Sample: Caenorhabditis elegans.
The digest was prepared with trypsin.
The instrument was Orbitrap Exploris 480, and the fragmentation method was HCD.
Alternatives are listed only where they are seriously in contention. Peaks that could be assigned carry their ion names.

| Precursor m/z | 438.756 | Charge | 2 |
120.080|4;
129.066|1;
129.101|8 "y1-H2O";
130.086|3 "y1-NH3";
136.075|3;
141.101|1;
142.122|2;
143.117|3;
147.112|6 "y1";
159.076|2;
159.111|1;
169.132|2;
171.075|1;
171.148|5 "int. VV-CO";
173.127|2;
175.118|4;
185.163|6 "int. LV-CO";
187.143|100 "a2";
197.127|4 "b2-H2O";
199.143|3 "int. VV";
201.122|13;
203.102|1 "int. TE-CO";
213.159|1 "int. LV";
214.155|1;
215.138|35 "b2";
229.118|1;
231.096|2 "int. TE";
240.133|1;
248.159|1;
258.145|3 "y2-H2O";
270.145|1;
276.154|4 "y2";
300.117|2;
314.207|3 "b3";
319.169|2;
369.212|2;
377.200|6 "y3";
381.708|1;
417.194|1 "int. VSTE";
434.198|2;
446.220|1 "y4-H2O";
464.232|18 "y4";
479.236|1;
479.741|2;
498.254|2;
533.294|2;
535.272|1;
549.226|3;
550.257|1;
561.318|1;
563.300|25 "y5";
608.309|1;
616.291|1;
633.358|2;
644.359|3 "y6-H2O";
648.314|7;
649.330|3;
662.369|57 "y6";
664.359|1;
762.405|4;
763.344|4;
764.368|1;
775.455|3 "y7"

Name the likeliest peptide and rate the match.
1. TLVVSTEK | near certain

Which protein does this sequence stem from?
exodeoxyribonuclease III (exo-3, G5EBR7), residues 88 to 95.

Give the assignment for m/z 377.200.
Peak at m/z 377.200, assigned y3: the last 3 residues (TEK), charge 1+.

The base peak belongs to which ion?
The annotation at m/z 187.143 is a2, which stands for the first 2 residues (TL), charge 1+, minus CO.